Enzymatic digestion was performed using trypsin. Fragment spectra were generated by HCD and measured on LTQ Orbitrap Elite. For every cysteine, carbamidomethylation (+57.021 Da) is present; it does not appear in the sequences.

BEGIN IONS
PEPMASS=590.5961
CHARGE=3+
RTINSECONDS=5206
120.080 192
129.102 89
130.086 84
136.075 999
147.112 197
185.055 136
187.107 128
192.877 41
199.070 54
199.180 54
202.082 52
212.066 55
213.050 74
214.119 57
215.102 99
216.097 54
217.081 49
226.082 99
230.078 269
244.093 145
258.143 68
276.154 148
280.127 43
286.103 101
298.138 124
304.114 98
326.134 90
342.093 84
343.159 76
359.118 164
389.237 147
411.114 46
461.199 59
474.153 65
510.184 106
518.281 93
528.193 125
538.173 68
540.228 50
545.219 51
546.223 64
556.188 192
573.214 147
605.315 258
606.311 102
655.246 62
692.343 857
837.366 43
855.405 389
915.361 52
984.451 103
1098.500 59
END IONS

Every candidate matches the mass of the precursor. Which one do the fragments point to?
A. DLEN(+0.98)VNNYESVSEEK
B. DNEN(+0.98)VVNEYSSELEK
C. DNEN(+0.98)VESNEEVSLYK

Answer: B, DNEN(+0.98)VVNEYSSELEK. b and y ion matches: 2 for A, 14 for B and 5 for C.

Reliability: 95%
Ion assignments:
- 147.112: y1
- 276.154: y2
- 389.237: y3
- 518.281: y4
- 605.315: y5
- 692.343: y6
- 855.405: y7
- 984.451: y8
- 1098.500: y9
- 230.078: b2
- 359.118: b3
- 474.153: b4
- 573.214: b5
- 915.361: b8
- 129.102: y1-H2O
- 130.086: y1-NH3
- 258.143: y2-H2O
- 212.066: b2-H2O
- 213.050: b2-NH3
- 342.093: b3-NH3
- 556.188: b5-NH3
- 655.246: b6-NH3
- 202.082: a2
- 545.219: a5
- 187.107: int N(+0.98)V-CO
- 199.070: int SE-H2O
- 214.119: int VN
- 215.102: int N(+0.98)V
- 216.097: int NE-CO
- 217.081: int SE
- 226.082: int NE-H2O
- 244.093: int NE
- 286.103: int SSE-H2O
- 304.114: int SSE
- 343.159: int VNE
- 136.075: imm. Y